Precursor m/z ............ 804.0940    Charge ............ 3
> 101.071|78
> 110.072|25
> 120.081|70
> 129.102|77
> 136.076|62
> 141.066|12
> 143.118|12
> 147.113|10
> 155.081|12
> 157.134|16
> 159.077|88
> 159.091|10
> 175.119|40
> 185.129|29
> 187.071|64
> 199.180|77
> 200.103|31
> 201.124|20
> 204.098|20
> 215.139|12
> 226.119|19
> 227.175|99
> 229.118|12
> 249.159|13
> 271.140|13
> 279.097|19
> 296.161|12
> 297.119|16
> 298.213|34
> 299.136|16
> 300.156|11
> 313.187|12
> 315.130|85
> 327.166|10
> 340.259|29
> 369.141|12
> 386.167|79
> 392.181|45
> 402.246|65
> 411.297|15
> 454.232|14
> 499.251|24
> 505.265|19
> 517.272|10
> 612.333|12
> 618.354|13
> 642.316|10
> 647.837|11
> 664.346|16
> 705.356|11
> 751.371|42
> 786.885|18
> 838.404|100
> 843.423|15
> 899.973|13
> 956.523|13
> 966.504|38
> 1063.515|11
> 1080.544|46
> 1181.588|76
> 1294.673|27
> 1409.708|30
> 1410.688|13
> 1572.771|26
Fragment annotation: y1 +R 175.119; y3 +NI 402.246; y4 +D 517.272; y5 +F 664.346; y6 +S 751.371; y7 +S 838.404; y8 +K 966.504; y9 +N 1080.544; y10 +T 1181.588; y11 +I 1294.673; y11++ 647.837; y12 +D 1409.708; y12++ 705.356; y13 +Y 1572.771; y13++ 786.885; y14++ +L 843.423; y15++ +L 899.973; y16++ +L 956.523; b2 +DA 187.071; b3 +Q 315.130; b4 +A 386.167; b5 +L 499.251; b6 +L 612.333; y9-NH3 1063.515; b3-H2O 297.119; b4-NH3 369.141; a2 159.077; AL-CO internal 157.134; AL internal 185.129; LL-CO internal 199.180; AQ internal 200.103; DI-CO internal 201.124; IT internal 215.139; LL internal 227.175; DI internal 229.118; AQA internal 271.140; YD internal 279.097; ALL internal 298.213; QAL internal 313.187; LLL internal 340.259; LYD internal 392.181; ALLL internal 411.297; LLYD internal 505.265; Imm-Q 101.071; Imm-F 120.081; Imm-Y 136.076
Peptide: DAQALLLLYDITNKSSFDNIR
Probability correct: 99%
Modifications: none
Monoisotopic mass: 2409.2540 Da
Organism: Homo sapiens
Measured neutral mass: 2409.260 Da
Order not fixed by the main ion series: D1-A2, N19-I20

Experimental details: Species of origin: Homo sapiens. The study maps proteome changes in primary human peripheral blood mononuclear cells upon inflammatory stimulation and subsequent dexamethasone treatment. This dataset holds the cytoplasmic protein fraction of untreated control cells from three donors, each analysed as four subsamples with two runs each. The sample: material: peripheral blood mononuclear cells; treatment: untreated control; extract: cytoplasmic proteins; method: LC-MS/MS, Q Exactive. Protein cleavage by trypsin. Precursor fragmentation: HCD.